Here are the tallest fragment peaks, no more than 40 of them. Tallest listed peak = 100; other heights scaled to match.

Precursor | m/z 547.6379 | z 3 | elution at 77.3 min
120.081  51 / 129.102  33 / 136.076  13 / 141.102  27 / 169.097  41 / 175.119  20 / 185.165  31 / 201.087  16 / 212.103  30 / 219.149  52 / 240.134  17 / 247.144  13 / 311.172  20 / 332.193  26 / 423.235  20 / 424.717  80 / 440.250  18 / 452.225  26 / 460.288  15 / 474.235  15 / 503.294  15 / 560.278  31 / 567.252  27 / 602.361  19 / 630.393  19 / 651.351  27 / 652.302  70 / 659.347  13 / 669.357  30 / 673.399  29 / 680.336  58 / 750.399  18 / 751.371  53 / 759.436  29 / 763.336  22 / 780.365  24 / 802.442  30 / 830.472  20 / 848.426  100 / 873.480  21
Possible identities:
- VGTVTPNVAEAVK(carb)NAK, 40%
Assigned peaks:
a2: 129.10
b3-18: 240.13
int. PNV: 311.17
y3: 332.19
b5-18: 440.25
y4: 503.29
y5: 602.36
b7-18: 651.35
b7: 669.36
y6: 673.40
y7: 802.44
y8: 873.48

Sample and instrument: Cleaved with trypsin. The measurements used Q Exactive HF as the mass spectrometer and HCD for fragmentation.